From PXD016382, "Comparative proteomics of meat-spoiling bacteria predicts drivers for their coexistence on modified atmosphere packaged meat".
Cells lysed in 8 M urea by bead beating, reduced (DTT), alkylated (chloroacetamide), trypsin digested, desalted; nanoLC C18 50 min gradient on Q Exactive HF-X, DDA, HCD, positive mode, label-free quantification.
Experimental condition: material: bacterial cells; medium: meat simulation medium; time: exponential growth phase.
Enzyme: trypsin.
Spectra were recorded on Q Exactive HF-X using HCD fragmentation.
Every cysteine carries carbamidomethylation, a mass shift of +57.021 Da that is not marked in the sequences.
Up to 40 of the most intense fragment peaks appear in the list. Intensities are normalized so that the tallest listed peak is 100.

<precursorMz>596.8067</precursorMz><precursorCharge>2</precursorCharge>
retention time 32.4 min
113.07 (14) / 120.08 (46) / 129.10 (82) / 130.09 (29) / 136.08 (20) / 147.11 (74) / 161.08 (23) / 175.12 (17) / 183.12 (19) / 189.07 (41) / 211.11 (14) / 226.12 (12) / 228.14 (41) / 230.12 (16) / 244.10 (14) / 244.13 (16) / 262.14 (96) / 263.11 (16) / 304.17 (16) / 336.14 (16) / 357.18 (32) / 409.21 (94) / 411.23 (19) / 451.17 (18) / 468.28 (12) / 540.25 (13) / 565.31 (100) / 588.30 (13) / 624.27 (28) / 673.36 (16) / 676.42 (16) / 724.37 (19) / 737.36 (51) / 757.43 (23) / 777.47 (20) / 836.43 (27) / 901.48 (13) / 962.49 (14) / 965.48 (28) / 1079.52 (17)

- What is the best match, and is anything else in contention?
    INEVLNM[+15.9949]ESK: confident

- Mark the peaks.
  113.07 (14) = n/a / 120.08 (46) = n/a / 129.10 (82) = y1-H2O+ / 130.09 (29) = y1-NH3+ / 136.08 (20) = n/a / 147.11 (74) = y1+ / 161.08 (23) = n/a / 175.12 (17) = n/a / 183.12 (19) = n/a / 189.07 (41) = n/a / 211.11 (14) = b2-NH3+ / 226.12 (12) = n/a / 228.14 (41) = b2+ / 230.12 (16) = n/a / 244.10 (14) = n/a / 244.13 (16) = n/a / 262.14 (96) = n/a / 263.11 (16) = n/a / 304.17 (16) = n/a / 336.14 (16) = n/a / 357.18 (32) = b3+ / 409.21 (94) = n/a / 411.23 (19) = n/a / 451.17 (18) = n/a / 468.28 (12) = n/a / 540.25 (13) = n/a / 565.31 (100) = n/a / 588.30 (13) = n/a / 624.27 (28) = y5+ / 673.36 (16) = y6-CH4SO+ / 676.42 (16) = n/a / 724.37 (19) = n/a / 737.36 (51) = y6+ / 757.43 (23) = n/a / 777.47 (20) = n/a / 836.43 (27) = y7+ / 901.48 (13) = y8-CH4SO+ / 962.49 (14) = n/a / 965.48 (28) = y8+ / 1079.52 (17) = y9+

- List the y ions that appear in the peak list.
  y1, y5, y6, y7, y8 and y9.

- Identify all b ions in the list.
  b2 and b3.

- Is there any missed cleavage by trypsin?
  No.